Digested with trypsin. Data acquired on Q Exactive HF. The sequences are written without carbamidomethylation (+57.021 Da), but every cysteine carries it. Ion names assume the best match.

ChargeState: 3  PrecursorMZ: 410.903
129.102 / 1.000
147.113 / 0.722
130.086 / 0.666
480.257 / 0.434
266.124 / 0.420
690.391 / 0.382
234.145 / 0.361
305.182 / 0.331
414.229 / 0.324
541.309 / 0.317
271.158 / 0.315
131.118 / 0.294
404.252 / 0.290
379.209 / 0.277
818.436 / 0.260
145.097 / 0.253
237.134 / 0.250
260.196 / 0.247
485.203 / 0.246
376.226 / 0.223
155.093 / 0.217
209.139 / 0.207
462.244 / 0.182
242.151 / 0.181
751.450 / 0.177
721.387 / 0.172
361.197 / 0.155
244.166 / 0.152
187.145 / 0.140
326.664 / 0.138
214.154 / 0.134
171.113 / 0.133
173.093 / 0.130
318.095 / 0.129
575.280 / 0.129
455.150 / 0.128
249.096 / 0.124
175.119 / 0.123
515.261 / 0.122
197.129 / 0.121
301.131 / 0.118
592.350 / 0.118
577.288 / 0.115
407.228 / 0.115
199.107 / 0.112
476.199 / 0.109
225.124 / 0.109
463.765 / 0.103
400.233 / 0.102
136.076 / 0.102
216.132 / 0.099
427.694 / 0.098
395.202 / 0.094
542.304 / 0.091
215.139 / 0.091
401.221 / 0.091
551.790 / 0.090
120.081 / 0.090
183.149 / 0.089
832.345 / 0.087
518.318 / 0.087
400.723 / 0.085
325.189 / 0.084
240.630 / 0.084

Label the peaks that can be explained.
147.11 (y1), 234.15 (y2), 305.18 (y3), 404.25 (y4), 541.31 (y5), 271.16 (y5²⁺), 751.45 (y7), 376.23 (y7²⁺), 266.12 (b2), 379.21 (b3), 480.26 (b4), 240.63 (b4²⁺), 690.39 (b6), 414.23 (b7²⁺), 463.77 (b8²⁺), 129.10 (y1-H2O), 130.09 (y1-NH3), 216.13 (y2-H2O), 249.10 (b2-NH3), 361.20 (b3-H2O), 462.24 (b4-H2O), 171.11 (int. VA), 187.15 (int. IT-CO), 197.13 (int. IT-H2O), 199.11 (int. TP), 209.14 (int. HV-CO), 214.15 (int. QI-CO), 215.14 (int. IT), 237.13 (int. HV), 242.15 (int. QI), 395.20 (int. HVAS)

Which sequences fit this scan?
HQITPLHVASK
P(correct): 99%
Next best: none in contention

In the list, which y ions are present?
y1, y2, y3, y4, y5 and y7.

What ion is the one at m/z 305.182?
The signal at m/z 305.182 corresponds to y3, namely the last 3 residues (ASK), charge 1+.